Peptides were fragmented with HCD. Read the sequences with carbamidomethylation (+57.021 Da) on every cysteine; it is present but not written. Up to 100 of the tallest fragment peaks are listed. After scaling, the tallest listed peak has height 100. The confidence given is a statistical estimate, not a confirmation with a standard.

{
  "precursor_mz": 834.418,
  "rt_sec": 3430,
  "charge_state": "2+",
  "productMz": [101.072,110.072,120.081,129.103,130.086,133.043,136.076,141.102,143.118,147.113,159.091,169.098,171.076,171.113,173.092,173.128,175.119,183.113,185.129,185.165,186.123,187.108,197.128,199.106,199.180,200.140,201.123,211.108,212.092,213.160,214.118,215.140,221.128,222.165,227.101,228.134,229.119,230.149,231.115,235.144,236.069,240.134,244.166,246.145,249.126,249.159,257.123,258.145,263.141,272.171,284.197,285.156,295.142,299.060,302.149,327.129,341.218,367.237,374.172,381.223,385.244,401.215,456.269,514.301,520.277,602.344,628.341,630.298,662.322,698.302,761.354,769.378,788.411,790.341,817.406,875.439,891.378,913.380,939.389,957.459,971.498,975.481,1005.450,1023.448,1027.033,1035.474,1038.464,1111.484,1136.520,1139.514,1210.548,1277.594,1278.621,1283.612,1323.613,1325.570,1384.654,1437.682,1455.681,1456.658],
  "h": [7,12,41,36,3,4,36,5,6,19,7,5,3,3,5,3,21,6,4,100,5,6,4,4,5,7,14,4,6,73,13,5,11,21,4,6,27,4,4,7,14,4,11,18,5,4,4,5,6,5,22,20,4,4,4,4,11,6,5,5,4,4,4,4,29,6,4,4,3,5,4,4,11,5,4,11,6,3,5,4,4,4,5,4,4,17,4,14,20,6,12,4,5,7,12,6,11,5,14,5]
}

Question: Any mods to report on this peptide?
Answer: Modifications to report: none.

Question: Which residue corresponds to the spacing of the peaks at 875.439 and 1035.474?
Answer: Peak-to-peak difference 160.035; matches cysteine (C) with carbamidomethylation, residue mass 160.031.

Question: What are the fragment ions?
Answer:
- 120.08: imm. F
- 133.04: imm. C(cam)
- 173.09: int AT
- 185.13: int IA
- 185.17: a2
- 186.12: int VN-CO
- 213.16: b2
- 214.12: int VN
- 221.13: int TF-CO
- 228.13: y2-H2O
- 229.12: y2-NH3
- 230.15: int EK-CO
- 231.12: int TF-H2O
- 240.13: int EK-H2O
- 246.15: y2
- 249.13: int TF
- 258.15: int EK
- 284.20: b3
- 367.24: b4-H2O
- 385.24: b4
- 514.30: b5-H2O
- 602.34: y5
- 662.32: b12^2
- 788.41: y7
- 875.44: y8
- 1035.47: y9
- 1136.52: y10
- 1283.61: y11
- 1323.61: b12
- 1384.65: y12
- 1437.68: y13-H2O
- 1455.68: y13

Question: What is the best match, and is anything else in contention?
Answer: VIATFTCSGEKEVNL
Probability: 0.99

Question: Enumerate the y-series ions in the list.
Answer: y2, y5, y7, y8, y9, y10, y11, y12 and y13.

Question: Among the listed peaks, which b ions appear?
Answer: b2, b3, b4 and b12.

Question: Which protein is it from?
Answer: 4-trimethylaminobutyraldehyde dehydrogenase (ALDH9A1, P49189), residues 39 to 53.

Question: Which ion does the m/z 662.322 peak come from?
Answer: m/z 662.322 corresponds to b12^2, i.e. the first 12 residues (VIATFTCSGEKE), charge 2+.